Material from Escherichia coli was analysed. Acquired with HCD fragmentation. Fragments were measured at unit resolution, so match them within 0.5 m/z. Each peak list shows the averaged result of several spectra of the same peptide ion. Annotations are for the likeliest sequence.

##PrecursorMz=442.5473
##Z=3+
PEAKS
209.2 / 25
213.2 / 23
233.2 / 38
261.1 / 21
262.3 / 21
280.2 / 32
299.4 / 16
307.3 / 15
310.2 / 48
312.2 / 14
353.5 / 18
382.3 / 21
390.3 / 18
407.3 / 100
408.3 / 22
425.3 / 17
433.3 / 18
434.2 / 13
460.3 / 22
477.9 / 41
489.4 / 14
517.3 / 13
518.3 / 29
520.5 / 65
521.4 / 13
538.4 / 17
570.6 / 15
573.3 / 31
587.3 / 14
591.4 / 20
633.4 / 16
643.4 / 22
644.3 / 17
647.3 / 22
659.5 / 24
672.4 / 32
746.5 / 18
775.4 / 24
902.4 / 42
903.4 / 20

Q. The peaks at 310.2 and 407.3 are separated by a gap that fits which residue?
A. The distance between the peaks is 97.1, which fits the residue mass of proline (P), 97.1.

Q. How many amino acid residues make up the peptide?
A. 12 amino acid residues.

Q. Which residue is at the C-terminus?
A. Lysine (K).

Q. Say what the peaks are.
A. y2 at 310.2; y3 at 407.3; y7 at 902.4; y8++ at 520.5; y10++ at 591.4; b9++ at 460.3; y3-NH3 at 390.3; y4-H2O at 517.3; y4-NH3 at 518.3; y3 isotope at 408.3; y7 isotope at 903.4

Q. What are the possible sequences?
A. GSAAHGYFQPYK
Posterior probability: 0.99

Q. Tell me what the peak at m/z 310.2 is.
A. The ion y2 gives the peak at m/z 310.2; it corresponds to the last 2 residues (YK), charge 1+.

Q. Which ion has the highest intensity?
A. At m/z 407.3 the ion is y3, which denotes the last 3 residues (PYK), charge 1+.

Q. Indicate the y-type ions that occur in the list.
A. y2, y3, y7, y8 and y10.

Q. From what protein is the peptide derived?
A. Catalase HPII (katE, P21179), residues 131 to 142.